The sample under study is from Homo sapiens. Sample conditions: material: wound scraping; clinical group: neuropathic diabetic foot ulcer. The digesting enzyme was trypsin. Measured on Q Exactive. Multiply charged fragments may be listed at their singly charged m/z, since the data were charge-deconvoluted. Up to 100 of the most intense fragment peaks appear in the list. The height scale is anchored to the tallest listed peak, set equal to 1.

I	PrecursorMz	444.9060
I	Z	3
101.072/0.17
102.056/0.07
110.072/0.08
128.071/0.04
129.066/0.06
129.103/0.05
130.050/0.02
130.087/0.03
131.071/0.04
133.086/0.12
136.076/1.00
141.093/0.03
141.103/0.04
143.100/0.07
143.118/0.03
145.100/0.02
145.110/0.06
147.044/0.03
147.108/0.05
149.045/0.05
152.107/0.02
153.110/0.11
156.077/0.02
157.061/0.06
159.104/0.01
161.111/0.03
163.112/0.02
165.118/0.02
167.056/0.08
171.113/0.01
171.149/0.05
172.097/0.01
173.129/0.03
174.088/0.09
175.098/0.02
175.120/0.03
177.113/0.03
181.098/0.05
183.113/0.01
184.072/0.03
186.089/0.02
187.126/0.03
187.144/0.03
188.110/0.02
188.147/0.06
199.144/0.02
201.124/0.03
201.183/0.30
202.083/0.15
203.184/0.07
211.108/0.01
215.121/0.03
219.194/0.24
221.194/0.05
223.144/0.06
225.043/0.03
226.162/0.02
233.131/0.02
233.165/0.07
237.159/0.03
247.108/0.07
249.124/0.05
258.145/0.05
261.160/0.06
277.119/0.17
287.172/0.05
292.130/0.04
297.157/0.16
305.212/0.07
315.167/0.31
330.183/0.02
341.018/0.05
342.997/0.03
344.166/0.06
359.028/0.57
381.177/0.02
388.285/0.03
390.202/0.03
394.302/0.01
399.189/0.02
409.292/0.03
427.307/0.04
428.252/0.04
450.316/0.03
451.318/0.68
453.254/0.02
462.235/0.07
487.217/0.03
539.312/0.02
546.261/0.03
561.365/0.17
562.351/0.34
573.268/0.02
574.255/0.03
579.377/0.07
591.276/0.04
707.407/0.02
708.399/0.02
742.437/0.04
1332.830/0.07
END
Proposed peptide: NSLFEYQK(+304.21)
Posterior probability: 0.99
Mods: an iTRAQ 8-plex tag on K8; Formula: C54[13C]7H93N14[15N]O18; Calculated monoisotopic mass: 1331.7028 Da; Mass error: -5.0 ppm; Matched intensity: 46%; Order not shown by the fragments: N1-S2
Matched peaks:
  101.072 Imm-Q
  102.056 Imm-E
  136.076 Imm-Y
  174.088 a2
  184.072 b2-H2O
  202.083 b2
  226.162 y1++
  287.172 a3
  297.157 b3-H2O
  305.212 tag ion
  315.167 b3
  390.202 int. LFE
  451.318 y1
  462.235 b4
  561.365 y2-H2O
  562.351 y2-NH3
  573.268 b5-H2O
  574.255 b5-NH3
  579.377 y2
  591.276 b5
  742.437 y3